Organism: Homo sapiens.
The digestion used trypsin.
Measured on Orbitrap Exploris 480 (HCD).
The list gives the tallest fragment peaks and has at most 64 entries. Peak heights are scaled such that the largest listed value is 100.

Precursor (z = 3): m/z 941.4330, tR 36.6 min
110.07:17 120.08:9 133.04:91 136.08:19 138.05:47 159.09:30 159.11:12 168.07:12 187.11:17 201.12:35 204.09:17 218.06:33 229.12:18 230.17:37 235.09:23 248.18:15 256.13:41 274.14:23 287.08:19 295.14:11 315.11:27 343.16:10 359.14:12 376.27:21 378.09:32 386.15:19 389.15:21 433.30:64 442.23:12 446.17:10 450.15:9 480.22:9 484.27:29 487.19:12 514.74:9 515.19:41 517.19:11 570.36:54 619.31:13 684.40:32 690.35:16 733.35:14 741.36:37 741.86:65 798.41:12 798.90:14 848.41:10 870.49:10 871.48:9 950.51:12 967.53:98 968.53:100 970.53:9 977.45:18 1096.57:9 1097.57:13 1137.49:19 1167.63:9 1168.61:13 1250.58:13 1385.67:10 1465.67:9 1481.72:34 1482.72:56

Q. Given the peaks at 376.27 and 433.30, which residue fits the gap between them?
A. The gap is 57.03, which matches glycine (G), residue mass 57.02.

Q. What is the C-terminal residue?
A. Lysine (K).

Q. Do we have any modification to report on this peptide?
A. Yes, it is modified: carbamidomethylation on C3, carbamidomethylation on C5, carbamidomethylation on C15 and a TMT 6/10/11-plex tag on K23.

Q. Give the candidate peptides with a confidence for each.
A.
#1 DLC[+57.0215]GC[+57.0215]YSVSSVLPGC[+57.0215]AEPWNHGK[+229.1629], probability 99%

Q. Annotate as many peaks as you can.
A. 376.27 y1 +K[+229.1629] | 433.30 y2 +G | 570.36 y3 +H | 684.40 y4 +N | 967.53 y6 +PW | 484.27 y6++ | 1096.57 y7 +E | 1481.72 y11 | 741.36 y11++ | 229.12 b2 +DL | 389.15 b3 +C[+57.0215] | 950.51 y6-NH3 | 201.12 a2 | 256.13 internal-SVS-H2O | 274.14 internal-SVS | 315.11 internal-PGC[+57.0215] | 378.09 internal-C[+57.0215]GC[+57.0215] | 386.15 internal-PGC[+57.0215]A | 110.07 immonium H | 133.04 immonium C(cam) | 136.08 immonium Y | 159.09 immonium W | 230.17 whole tag | 741.86 y11++ isotope | 968.53 y6 isotope | 1482.72 y11 isotope

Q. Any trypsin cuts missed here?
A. It has none.

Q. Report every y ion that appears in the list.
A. y1, y2, y3, y4, y6, y7 and y11.

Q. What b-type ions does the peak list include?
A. b2 and b3.

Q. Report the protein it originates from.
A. Immunoglobulin heavy constant alpha 1 (IGHA1, P01876), residues 178 to 200.